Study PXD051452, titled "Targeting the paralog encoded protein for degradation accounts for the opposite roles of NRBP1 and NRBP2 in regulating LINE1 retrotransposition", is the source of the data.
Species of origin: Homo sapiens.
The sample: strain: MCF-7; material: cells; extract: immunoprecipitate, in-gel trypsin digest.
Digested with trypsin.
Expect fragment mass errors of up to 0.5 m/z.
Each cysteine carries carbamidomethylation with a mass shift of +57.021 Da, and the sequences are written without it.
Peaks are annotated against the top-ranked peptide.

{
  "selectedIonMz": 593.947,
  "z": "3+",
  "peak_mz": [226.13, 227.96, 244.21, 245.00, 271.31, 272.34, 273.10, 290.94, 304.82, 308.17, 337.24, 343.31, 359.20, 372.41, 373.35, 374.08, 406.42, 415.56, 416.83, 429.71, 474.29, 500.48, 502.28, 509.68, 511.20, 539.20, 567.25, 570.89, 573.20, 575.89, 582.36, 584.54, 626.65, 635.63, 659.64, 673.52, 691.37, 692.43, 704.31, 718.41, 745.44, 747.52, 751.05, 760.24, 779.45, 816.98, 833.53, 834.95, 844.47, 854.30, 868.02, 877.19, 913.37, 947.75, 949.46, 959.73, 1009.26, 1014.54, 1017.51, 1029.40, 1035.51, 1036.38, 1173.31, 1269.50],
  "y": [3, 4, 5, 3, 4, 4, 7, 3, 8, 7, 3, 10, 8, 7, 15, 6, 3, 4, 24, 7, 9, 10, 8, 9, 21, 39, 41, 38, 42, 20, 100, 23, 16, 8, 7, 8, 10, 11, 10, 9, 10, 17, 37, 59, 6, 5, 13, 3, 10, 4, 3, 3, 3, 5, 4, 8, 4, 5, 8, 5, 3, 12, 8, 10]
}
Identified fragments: 244.21 -> y(2) +PK; 704.31 -> y(7); 1035.51 -> y(10) +SDE; 1269.50 -> y(12) +PH; 833.53 -> y(15)^2 +RPE(me); 511.20 -> b(4); 304.82 -> b(5)^2 +P; 745.44 -> b(6) +H; 373.35 -> b(6)^2; 474.29 -> b(8)^2 +SD; 539.20 -> b(9)^2 +E; 718.41 -> b(13)^2; 226.13 -> y(2)-H2O; 573.20 -> y(6)-NH3; 416.83 -> b(7)^2 or b(11)^3; 509.68 -> y(10)-NH3^2 or y(10)-H2O^2; 760.24 -> b(14)-H2O^2 or b(14)-NH3^2
Best match: NRPE(me)PHSDENGSTTPK - fairly high
Chemical formula: C72H114N24O29
From protein: CCAAT/enhancer-binding protein zeta (CEBPZ, Q03701)
Taxon: Homo sapiens
Measured neutral mass: 1778.819 Da
Stretches of unproven order: R2-E4, S7-D8, N10-T13, P15-K16